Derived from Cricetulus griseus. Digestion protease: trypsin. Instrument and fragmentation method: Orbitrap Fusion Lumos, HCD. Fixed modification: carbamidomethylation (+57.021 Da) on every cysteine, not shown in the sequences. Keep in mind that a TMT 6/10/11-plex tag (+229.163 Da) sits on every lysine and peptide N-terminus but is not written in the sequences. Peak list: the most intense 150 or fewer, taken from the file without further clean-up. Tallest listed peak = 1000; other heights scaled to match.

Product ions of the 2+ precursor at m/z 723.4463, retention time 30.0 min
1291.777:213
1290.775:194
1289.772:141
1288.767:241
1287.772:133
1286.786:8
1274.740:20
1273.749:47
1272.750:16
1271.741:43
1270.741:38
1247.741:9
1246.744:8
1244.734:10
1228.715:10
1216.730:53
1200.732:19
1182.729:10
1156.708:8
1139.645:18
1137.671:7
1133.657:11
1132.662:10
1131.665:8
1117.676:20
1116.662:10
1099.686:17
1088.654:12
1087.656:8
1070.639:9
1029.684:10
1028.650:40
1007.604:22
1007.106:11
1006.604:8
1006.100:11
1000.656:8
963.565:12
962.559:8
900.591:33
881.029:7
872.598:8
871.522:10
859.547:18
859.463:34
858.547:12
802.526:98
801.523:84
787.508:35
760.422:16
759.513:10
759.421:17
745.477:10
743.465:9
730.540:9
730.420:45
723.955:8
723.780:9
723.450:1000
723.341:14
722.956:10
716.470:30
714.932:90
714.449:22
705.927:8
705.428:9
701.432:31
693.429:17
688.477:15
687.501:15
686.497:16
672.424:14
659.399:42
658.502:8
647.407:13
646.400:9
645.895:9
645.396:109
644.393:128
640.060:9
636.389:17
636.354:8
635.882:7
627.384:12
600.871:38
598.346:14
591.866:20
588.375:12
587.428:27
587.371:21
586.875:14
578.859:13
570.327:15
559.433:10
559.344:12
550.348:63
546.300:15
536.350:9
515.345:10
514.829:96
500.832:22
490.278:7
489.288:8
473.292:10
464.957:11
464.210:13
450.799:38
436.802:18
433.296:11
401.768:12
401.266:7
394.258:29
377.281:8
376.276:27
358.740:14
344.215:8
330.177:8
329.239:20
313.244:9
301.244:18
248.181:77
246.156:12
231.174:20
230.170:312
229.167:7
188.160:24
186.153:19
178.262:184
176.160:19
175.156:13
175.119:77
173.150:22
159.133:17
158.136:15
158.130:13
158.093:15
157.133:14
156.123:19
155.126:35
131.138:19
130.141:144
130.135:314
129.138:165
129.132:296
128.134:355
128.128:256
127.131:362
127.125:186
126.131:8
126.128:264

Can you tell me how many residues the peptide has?
It has 9 residues.

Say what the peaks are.
175.12 (y1 +R) | 246.16 (y2 +A) | 546.30 (y5 +QAT) | 730.42 (y7 +AI) | 859.46 (y8 +E) | 587.43 (b1 +K) | 716.47 (b2 +E) | 787.51 (b3 +A) | 900.59 (b4 +I) | 450.80 (b4²⁺) | 1028.65 (b5 +Q) | 514.83 (b5²⁺) | 1099.69 (b6 +A) | 550.35 (b6²⁺) | 1200.73 (b7 +T) | 600.87 (b7²⁺) | 636.39 (b8²⁺ +A) | 158.09 (y1-NH3) | 330.18 (y3-NH3) | 1182.73 (b7-H2O) | 591.87 (b7-H2O²⁺) | 627.38 (b8-H2O²⁺) | 559.43 (a1) | 688.48 (a2) | 759.51 (a3) | 872.60 (a4) | 1000.66 (a5) | 714.93 (precursor-NH3²⁺) | 723.45 (precursor²⁺) | 230.17 (cleaved tag) | 126.13 (reporter) | 126.13 (reporter) | 127.13 (reporter) | 127.13 (reporter) | 128.13 (reporter) | 128.13 (reporter) | 129.13 (reporter) | 129.14 (reporter) | 130.14 (reporter) | 130.14 (reporter) | 131.14 (reporter) | 231.17 (cleaved tag iso1) | 723.96 (precursor²⁺ iso1)

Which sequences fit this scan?
#1 KEAIQATAR (very strong, 99%)
Probably co-isolated: VKDGPGGK/2 at m/z 722.96, with 376.28 (y1) | 433.30 (y2) | 587.37 (y4) | 644.39 (y5) | 686.50 (b2) | 759.42 (y6) | 801.52 (b3) | 858.55 (b4)